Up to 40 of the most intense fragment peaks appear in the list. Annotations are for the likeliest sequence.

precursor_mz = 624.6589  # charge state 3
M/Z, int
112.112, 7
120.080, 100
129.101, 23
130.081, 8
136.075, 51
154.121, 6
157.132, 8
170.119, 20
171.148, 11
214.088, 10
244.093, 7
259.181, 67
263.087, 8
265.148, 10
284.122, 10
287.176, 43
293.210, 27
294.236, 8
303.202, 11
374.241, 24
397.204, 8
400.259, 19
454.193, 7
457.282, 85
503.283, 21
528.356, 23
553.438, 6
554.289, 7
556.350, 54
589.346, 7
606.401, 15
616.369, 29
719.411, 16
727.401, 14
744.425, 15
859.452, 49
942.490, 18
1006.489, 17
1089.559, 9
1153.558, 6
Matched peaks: 112.112 a1+ | 120.080 Imm-F | 129.101 y1-H2O+ | 136.075 Imm-Y | 244.093 internal DQ | 259.181 a2+ | 287.176 b2+ | 303.202 y3+ | 374.241 y4+ | 400.259 b3+ | 457.282 b4+ | 503.283 y5+ | 528.356 a5+ | 556.350 b5+ | 616.369 y6+ | 719.411 b6+ | 727.401 y7-NH3+ | 744.425 y7+ | 859.452 y8+ | 942.490 y9-CH4SO+ | 1006.489 y9+ | 1089.559 y10-CH4SO+ | 1153.558 y10+
Possible peptides:
1. [+26.0157]-LFLGVYFM[+15.9949]DQIEAGVK (confidence 0.90)
PTMs: an acetaldehyde adduct on the N-terminus and oxidation on M8
Calculated monoisotopic mass: 1870.9539 Da
Error: +0.5 ppm
Cleavages seen: 12 of 15
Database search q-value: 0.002

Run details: Proteins were subjected to digestion with trypsin.